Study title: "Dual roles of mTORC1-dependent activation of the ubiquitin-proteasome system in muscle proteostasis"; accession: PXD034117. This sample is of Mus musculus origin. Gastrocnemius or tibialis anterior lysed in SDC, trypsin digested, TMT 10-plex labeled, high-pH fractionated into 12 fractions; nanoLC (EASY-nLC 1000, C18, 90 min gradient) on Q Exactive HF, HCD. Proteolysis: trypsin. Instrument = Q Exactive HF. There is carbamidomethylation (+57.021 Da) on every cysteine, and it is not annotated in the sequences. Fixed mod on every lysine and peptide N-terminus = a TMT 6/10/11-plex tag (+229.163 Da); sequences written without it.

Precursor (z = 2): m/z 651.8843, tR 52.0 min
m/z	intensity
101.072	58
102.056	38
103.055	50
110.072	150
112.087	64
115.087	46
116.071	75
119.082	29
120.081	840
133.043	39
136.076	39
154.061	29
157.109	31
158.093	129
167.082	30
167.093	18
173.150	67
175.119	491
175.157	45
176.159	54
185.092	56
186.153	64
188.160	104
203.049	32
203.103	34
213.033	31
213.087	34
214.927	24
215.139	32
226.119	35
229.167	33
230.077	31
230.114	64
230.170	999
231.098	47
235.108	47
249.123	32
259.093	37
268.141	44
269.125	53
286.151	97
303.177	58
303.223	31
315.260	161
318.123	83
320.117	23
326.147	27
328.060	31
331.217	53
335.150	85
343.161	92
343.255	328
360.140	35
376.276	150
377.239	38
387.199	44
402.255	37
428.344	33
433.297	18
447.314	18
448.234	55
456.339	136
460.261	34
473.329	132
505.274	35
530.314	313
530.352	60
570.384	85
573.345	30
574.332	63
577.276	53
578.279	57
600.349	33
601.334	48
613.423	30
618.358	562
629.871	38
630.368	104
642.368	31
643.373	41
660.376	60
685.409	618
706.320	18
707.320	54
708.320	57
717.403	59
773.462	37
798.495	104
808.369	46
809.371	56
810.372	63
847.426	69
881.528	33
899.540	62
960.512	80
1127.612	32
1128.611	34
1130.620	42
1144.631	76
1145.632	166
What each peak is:
ion	m/z
y1 +R	175.119
y2 +Q	303.177
y4 +TT	505.274
y5 +L	618.358
y7 +ND	847.426
y8 +I	960.512
b1 +L	343.255
b2 +I	456.339
b3 +N	570.384
b4 +D	685.409
b5 +L	798.495
b6 +T	899.540
y1-18	157.109
y1-17	158.093
y2-17	286.151
y3-17	387.199
y5-18	600.349
y5-17	601.334
b6-18	881.528
a1	315.260
a2	428.344
parent-17^2+	643.373
IND internal	343.161
Imm-Q	101.072
Imm-R-17	112.087
tag ion	230.170
Best match: LINDLTTQR
Confidence in the match: confident
Could also be: none in contention
Modifications: only the fixed ones | Matched intensity: 48% | Backbone bonds with an ion: 8 of 8 | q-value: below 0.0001 | From protein: Myosin-2 (Myh2, G3UW82) | Protein's organism: Mus musculus | Observed mass: 1301.754 Da | Order not shown by the fragments: none